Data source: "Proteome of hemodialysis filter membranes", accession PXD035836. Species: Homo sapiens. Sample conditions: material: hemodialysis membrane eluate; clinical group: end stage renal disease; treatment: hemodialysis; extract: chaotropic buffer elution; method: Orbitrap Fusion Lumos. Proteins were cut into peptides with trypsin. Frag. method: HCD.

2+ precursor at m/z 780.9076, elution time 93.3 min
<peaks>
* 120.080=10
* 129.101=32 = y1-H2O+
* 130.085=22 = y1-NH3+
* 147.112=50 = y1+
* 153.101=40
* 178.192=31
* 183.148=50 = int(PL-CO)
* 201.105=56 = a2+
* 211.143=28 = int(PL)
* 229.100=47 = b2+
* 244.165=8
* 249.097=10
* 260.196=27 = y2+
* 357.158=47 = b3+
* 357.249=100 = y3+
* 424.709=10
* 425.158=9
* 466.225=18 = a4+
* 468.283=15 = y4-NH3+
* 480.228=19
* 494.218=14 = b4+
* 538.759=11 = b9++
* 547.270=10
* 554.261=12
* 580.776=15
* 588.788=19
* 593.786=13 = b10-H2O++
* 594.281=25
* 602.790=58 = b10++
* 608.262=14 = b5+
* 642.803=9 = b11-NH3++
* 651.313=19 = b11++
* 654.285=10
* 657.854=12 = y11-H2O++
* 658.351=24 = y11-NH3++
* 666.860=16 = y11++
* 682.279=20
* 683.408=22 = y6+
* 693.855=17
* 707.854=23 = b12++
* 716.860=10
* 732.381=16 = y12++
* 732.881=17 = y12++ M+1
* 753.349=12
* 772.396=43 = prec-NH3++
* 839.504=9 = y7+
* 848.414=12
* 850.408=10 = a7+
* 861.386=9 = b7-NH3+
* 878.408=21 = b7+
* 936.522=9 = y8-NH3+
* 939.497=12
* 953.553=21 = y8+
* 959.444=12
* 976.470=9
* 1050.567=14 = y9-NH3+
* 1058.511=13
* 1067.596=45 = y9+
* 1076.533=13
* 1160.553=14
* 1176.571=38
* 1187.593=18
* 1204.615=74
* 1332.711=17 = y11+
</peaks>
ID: PMQHNNRPTQPLK
Estimated probability: 99%
Chemical formula: C66H109N23O19S; Calculated monoisotopic mass: 1559.7991 Da; Mass error: +1.0 ppm; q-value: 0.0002; Species: Homo sapiens; Order not fixed by the main ion series: P8-T9